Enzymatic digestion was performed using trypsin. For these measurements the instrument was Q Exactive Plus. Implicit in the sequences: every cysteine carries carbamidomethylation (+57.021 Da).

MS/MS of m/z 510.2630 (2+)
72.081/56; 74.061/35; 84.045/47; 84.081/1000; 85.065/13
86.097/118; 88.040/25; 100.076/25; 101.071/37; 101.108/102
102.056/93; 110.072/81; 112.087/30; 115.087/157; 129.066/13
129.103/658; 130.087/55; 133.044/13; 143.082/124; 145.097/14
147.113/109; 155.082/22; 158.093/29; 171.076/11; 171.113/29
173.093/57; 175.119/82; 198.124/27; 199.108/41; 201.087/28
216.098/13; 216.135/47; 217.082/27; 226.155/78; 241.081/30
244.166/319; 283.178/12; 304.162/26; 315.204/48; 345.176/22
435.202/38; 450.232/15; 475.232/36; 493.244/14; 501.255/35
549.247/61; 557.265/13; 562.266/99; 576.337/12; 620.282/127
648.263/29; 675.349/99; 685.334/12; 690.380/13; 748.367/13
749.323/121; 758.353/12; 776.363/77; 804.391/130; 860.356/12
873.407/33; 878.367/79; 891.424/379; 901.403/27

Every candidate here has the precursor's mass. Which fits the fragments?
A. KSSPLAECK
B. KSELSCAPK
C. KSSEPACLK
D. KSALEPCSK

KSELSCAPK (B).

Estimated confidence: almost certain
Matched peaks:
Imm-K-NH3	84.081
y1-H2O+	129.103
y8+	891.424
y2+	244.166
y7+	804.391
Imm-L/I	86.097
y1+	147.113
a1+	101.108
y5+	562.266
y6+	675.349
Imm-E	102.056
y2-H2O+	226.155
b7+	776.363
y1-NH3+	130.087
y3+	315.204
b2+	216.135
Imm-E-H2O	84.045
b2-NH3+	199.108
y4+	475.232
precursor-H2O++	501.255
b8+	873.407
b2-H2O+	198.124
b3+	345.176
Imm-C(cam)	133.044
a7+	748.367
b7-H2O+	758.353